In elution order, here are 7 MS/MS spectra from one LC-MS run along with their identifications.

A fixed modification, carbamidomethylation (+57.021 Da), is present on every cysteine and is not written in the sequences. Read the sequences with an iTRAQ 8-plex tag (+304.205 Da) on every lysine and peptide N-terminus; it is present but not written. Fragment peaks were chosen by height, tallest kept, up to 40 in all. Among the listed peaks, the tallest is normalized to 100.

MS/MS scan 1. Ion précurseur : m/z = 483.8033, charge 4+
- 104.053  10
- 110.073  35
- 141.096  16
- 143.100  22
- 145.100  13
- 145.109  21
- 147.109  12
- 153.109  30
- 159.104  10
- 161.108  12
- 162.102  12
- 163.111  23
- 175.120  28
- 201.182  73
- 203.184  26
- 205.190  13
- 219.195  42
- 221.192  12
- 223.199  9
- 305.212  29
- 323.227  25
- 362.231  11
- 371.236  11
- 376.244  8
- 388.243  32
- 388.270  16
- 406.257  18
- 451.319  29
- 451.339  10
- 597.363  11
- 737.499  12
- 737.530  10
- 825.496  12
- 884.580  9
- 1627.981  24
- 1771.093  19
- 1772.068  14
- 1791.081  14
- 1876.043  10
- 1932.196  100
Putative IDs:
1. KFMNKPVR (confidence 90%)
Chemical formula: C67[13C]21H150N23[15N]3O19S
Calculated mass: 1931.1907 Da
Mass error: -3.4 ppm
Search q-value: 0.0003
Observed mass: 1931.184 Da
Labelled peaks:
- 104.053  10 <imm M>
- 110.073  35 <n/a>
- 141.096  16 <n/a>
- 143.100  22 <n/a>
- 145.100  13 <n/a>
- 145.109  21 <n/a>
- 147.109  12 <n/a>
- 153.109  30 <n/a>
- 159.104  10 <n/a>
- 161.108  12 <n/a>
- 162.102  12 <n/a>
- 163.111  23 <n/a>
- 175.120  28 <y1>
- 201.182  73 <n/a>
- 203.184  26 <n/a>
- 205.190  13 <n/a>
- 219.195  42 <n/a>
- 221.192  12 <n/a>
- 223.199  9 <n/a>
- 305.212  29 <tag ion>
- 323.227  25 <n/a>
- 362.231  11 <n/a>
- 371.236  11 <y3>
- 376.244  8 <n/a>
- 388.243  32 <n/a>
- 388.270  16 <n/a>
- 406.257  18 <n/a>
- 451.319  29 <n/a>
- 451.339  10 <n/a>
- 597.363  11 <n/a>
- 737.499  12 <b1>
- 737.530  10 <n/a>
- 825.496  12 <n/a>
- 884.580  9 <b2>
- 1627.981  24 <n/a>
- 1771.093  19 <n/a>
- 1772.068  14 <n/a>
- 1791.081  14 <n/a>
- 1876.043  10 <n/a>
- 1932.196  100 <precursor>

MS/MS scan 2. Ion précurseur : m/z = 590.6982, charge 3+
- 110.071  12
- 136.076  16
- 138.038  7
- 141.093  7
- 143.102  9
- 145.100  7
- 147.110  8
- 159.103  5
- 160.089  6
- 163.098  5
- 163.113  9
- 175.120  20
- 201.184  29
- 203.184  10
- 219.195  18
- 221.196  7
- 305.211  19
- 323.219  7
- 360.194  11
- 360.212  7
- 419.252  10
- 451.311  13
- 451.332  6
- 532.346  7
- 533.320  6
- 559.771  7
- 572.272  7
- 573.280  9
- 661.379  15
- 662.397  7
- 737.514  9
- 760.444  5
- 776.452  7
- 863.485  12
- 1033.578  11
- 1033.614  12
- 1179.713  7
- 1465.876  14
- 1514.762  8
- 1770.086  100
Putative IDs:
1. KGLGGSAVFVAR (confidence 90%)
Chemical formula: C66[13C]14H136N22[15N]2O20
Calculated mass: 1769.0773 Da
Mass error: -2.6 ppm
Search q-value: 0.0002
Observed mass: 1769.073 Da
Labelled peaks:
- 110.071  12 <n/a>
- 136.076  16 <n/a>
- 138.038  7 <n/a>
- 141.093  7 <n/a>
- 143.102  9 <n/a>
- 145.100  7 <n/a>
- 147.110  8 <n/a>
- 159.103  5 <n/a>
- 160.089  6 <n/a>
- 163.098  5 <n/a>
- 163.113  9 <n/a>
- 175.120  20 <y1>
- 201.184  29 <n/a>
- 203.184  10 <n/a>
- 219.195  18 <n/a>
- 221.196  7 <n/a>
- 305.211  19 <tag ion>
- 323.219  7 <n/a>
- 360.194  11 <n/a>
- 360.212  7 <n/a>
- 419.252  10 <n/a>
- 451.311  13 <n/a>
- 451.332  6 <n/a>
- 532.346  7 <n/a>
- 533.320  6 <n/a>
- 559.771  7 <n/a>
- 572.272  7 <n/a>
- 573.280  9 <n/a>
- 661.379  15 <n/a>
- 662.397  7 <y6>
- 737.514  9 <b1>
- 760.444  5 <n/a>
- 776.452  7 <n/a>
- 863.485  12 <y9>
- 1033.578  11 <y11>
- 1033.614  12 <n/a>
- 1179.713  7 <b7>
- 1465.876  14 <n/a>
- 1514.762  8 <n/a>
- 1770.086  100 <precursor>

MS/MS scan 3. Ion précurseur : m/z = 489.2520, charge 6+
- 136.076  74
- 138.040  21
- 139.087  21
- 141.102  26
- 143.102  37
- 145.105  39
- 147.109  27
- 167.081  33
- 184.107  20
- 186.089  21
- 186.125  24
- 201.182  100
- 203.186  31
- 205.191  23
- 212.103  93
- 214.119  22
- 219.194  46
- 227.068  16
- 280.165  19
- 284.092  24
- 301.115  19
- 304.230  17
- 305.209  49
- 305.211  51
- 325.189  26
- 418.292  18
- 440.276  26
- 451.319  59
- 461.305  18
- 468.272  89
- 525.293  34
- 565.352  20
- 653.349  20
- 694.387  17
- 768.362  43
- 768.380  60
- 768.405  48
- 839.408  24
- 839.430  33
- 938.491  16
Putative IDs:
1. YGQDAVNVGDEGGFAPNIQENK (confidence 90%)
Chemical formula: C113[13C]14H196N34[15N]2O43
Calculated mass: 2929.4667 Da
Mass error: +0.5 ppm
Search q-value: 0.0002
Observed mass: 2929.468 Da
Labelled peaks:
- 136.076  74 <imm Y>
- 138.040  21 <n/a>
- 139.087  21 <n/a>
- 141.102  26 <n/a>
- 143.102  37 <n/a>
- 145.105  39 <n/a>
- 147.109  27 <n/a>
- 167.081  33 <n/a>
- 184.107  20 <n/a>
- 186.089  21 <n/a>
- 186.125  24 <n/a>
- 201.182  100 <n/a>
- 203.186  31 <n/a>
- 205.191  23 <n/a>
- 212.103  93 <n/a>
- 214.119  22 <n/a>
- 219.194  46 <n/a>
- 227.068  16 <n/a>
- 280.165  19 <n/a>
- 284.092  24 <n/a>
- 301.115  19 <internal GQD>
- 304.230  17 <n/a>
- 305.209  49 <n/a>
- 305.211  51 <tag ion>
- 325.189  26 <n/a>
- 418.292  18 <n/a>
- 440.276  26 <a1>
- 451.319  59 <y1>
- 461.305  18 <n/a>
- 468.272  89 <b1>
- 525.293  34 <b2>
- 565.352  20 <y2>
- 653.349  20 <b3>
- 694.387  17 <y3>
- 768.362  43 <n/a>
- 768.380  60 <b4>
- 768.405  48 <n/a>
- 839.408  24 <n/a>
- 839.430  33 <b5>
- 938.491  16 <b6>

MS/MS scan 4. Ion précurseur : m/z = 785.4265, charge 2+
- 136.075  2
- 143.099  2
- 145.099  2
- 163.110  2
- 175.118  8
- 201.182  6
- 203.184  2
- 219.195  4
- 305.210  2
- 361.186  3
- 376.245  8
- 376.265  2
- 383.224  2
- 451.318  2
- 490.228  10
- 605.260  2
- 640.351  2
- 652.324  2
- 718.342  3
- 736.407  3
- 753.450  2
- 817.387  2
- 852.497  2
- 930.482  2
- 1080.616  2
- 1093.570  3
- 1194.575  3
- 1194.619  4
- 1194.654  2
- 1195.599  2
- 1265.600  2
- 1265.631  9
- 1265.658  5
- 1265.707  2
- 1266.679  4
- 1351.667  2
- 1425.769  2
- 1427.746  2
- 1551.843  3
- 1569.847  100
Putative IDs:
1. ATYLVLDEADR (confidence 99%)
Chemical formula: C62[13C]7H112N17[15N]O23
Calculated mass: 1568.8353 Da
Mass error: +2.0 ppm
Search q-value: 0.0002
Observed mass: 1568.838 Da
Labelled peaks:
- 136.075  2 <imm Y>
- 143.099  2 <n/a>
- 145.099  2 <n/a>
- 163.110  2 <n/a>
- 175.118  8 <y1>
- 201.182  6 <n/a>
- 203.184  2 <n/a>
- 219.195  4 <n/a>
- 305.210  2 <n/a>
- 361.186  3 <y3>
- 376.245  8 <b1>
- 376.265  2 <n/a>
- 383.224  2 <n/a>
- 451.318  2 <n/a>
- 490.228  10 <y4>
- 605.260  2 <y5>
- 640.351  2 <b3>
- 652.324  2 <n/a>
- 718.342  3 <y6>
- 736.407  3 <n/a>
- 753.450  2 <b4>
- 817.387  2 <n/a>
- 852.497  2 <b5>
- 930.482  2 <y8>
- 1080.616  2 <b7>
- 1093.570  3 <y9>
- 1194.575  3 <n/a>
- 1194.619  4 <y10>
- 1194.654  2 <n/a>
- 1195.599  2 <n/a>
- 1265.600  2 <n/a>
- 1265.631  9 <n/a>
- 1265.658  5 <n/a>
- 1265.707  2 <n/a>
- 1266.679  4 <n/a>
- 1351.667  2 <n/a>
- 1425.769  2 <n/a>
- 1427.746  2 <n/a>
- 1551.843  3 <n/a>
- 1569.847  100 <precursor>

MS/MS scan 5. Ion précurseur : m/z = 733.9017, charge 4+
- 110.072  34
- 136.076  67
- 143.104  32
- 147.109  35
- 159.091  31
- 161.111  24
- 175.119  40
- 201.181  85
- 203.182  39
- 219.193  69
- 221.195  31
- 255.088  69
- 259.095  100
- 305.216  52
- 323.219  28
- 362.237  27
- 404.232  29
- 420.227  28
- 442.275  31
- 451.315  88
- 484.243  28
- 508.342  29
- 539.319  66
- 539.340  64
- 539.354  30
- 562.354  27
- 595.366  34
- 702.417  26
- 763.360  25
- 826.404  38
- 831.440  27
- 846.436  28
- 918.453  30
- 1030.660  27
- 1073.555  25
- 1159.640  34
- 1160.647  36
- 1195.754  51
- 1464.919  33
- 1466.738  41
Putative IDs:
1. M[+15.9949]IPTKPM[+15.9949]VVETFSEYPPLGR (confidence 90%)
Chemical formula: C119[13C]14H214N30[15N]2O37S2
Calculated mass: 2931.5699 Da
Mass error: +2.6 ppm
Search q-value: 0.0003
Observed mass: 2931.578 Da
Labelled peaks:
- 110.072  34 <n/a>
- 136.076  67 <imm Y>
- 143.104  32 <n/a>
- 147.109  35 <n/a>
- 159.091  31 <n/a>
- 161.111  24 <n/a>
- 175.119  40 <y1>
- 201.181  85 <n/a>
- 203.182  39 <n/a>
- 219.193  69 <n/a>
- 221.195  31 <n/a>
- 255.088  69 <n/a>
- 259.095  100 <n/a>
- 305.216  52 <tag ion>
- 323.219  28 <n/a>
- 362.237  27 <n/a>
- 404.232  29 <n/a>
- 420.227  28 <n/a>
- 442.275  31 <y4>
- 451.315  88 <n/a>
- 484.243  28 <n/a>
- 508.342  29 <n/a>
- 539.319  66 <n/a>
- 539.340  64 <y5>
- 539.354  30 <n/a>
- 562.354  27 <n/a>
- 595.366  34 <n/a>
- 702.417  26 <n/a>
- 763.360  25 <n/a>
- 826.404  38 <n/a>
- 831.440  27 <y7>
- 846.436  28 <n/a>
- 918.453  30 <y8>
- 1030.660  27 <n/a>
- 1073.555  25 <n/a>
- 1159.640  34 <n/a>
- 1160.647  36 <n/a>
- 1195.754  51 <b5>
- 1464.919  33 <n/a>
- 1466.738  41 <n/a>

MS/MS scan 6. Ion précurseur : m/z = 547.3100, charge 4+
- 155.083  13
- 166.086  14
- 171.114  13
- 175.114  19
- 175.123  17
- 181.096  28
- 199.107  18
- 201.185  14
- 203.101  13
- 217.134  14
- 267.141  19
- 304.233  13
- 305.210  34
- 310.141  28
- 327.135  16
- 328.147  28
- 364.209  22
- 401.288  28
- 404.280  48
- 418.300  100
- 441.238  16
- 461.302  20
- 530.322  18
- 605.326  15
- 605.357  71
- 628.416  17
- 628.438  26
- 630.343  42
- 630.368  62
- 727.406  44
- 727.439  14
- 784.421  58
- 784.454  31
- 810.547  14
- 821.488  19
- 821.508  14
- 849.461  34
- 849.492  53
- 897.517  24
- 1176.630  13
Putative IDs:
1. VGSGPFPTEILGPGGDLLR (confidence 99%)
Chemical formula: C92[13C]7H160N25[15N]O29
Calculated mass: 2185.2050 Da
Mass error: +2.7 ppm
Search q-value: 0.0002
Taxon: Arachis hypogaea
Observed mass: 2185.211 Da
Labelled peaks:
- 155.083  13 <internal GP>
- 166.086  14 <n/a>
- 171.114  13 <internal LG>
- 175.114  19 <n/a>
- 175.123  17 <n/a>
- 181.096  28 <internal PT-H2O>
- 199.107  18 <internal PT>
- 201.185  14 <n/a>
- 203.101  13 <n/a>
- 217.134  14 <n/a>
- 267.141  19 <n/a>
- 304.233  13 <n/a>
- 305.210  34 <tag ion>
- 310.141  28 <n/a>
- 327.135  16 <n/a>
- 328.147  28 <n/a>
- 364.209  22 <y7(2+)>
- 401.288  28 <y3>
- 404.280  48 <b1>
- 418.300  100 <n/a>
- 441.238  16 <internal PTEI>
- 461.302  20 <b2>
- 530.322  18 <b3-H2O>
- 605.326  15 <n/a>
- 605.357  71 <b4>
- 628.416  17 <n/a>
- 628.438  26 <n/a>
- 630.343  42 <n/a>
- 630.368  62 <y6>
- 727.406  44 <y7>
- 727.439  14 <n/a>
- 784.421  58 <y8>
- 784.454  31 <n/a>
- 810.547  14 <n/a>
- 821.488  19 <a6>
- 821.508  14 <n/a>
- 849.461  34 <n/a>
- 849.492  53 <b6>
- 897.517  24 <y9>
- 1176.630  13 <b9>

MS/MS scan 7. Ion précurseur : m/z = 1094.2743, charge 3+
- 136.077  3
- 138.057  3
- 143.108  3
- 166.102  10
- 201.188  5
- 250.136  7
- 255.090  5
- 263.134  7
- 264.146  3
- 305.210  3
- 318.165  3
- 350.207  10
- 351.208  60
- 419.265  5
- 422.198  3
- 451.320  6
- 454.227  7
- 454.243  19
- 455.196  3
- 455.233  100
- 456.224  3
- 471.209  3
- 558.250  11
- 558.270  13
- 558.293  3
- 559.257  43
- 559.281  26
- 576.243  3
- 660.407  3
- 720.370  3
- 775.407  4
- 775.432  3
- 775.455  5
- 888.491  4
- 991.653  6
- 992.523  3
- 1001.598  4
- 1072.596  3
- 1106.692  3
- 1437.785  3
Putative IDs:
1. NLQDIIAILGMDELSEDDKLTVAR (confidence 90%)
Chemical formula: C128[13C]14H242N36[15N]2O47S
Calculated mass: 3279.7846 Da
Mass error: +5.0 ppm
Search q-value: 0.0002
Observed mass: 3279.801 Da
Labelled peaks:
- 136.077  3 <n/a>
- 138.057  3 <n/a>
- 143.108  3 <n/a>
- 166.102  10 <n/a>
- 201.188  5 <n/a>
- 250.136  7 <n/a>
- 255.090  5 <n/a>
- 263.134  7 <n/a>
- 264.146  3 <n/a>
- 305.210  3 <n/a>
- 318.165  3 <n/a>
- 350.207  10 <n/a>
- 351.208  60 <n/a>
- 419.265  5 <b1>
- 422.198  3 <n/a>
- 451.320  6 <n/a>
- 454.227  7 <n/a>
- 454.243  19 <n/a>
- 455.196  3 <n/a>
- 455.233  100 <n/a>
- 456.224  3 <n/a>
- 471.209  3 <n/a>
- 558.250  11 <n/a>
- 558.270  13 <n/a>
- 558.293  3 <n/a>
- 559.257  43 <n/a>
- 559.281  26 <n/a>
- 576.243  3 <n/a>
- 660.407  3 <b3>
- 720.370  3 <n/a>
- 775.407  4 <n/a>
- 775.432  3 <b4>
- 775.455  5 <n/a>
- 888.491  4 <n/a>
- 991.653  6 <y6>
- 992.523  3 <n/a>
- 1001.598  4 <b6>
- 1072.596  3 <n/a>
- 1106.692  3 <y7>
- 1437.785  3 <y10>

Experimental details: Species of origin: Arachis hypogaea. Experimental condition: run type: fraction series; material: shell; extract: high-pH reversed-phase peptide fraction; itraq channels: mixed treatment conditions. Digestion of the proteins employed trypsin. Instrument | TripleTOF 5600.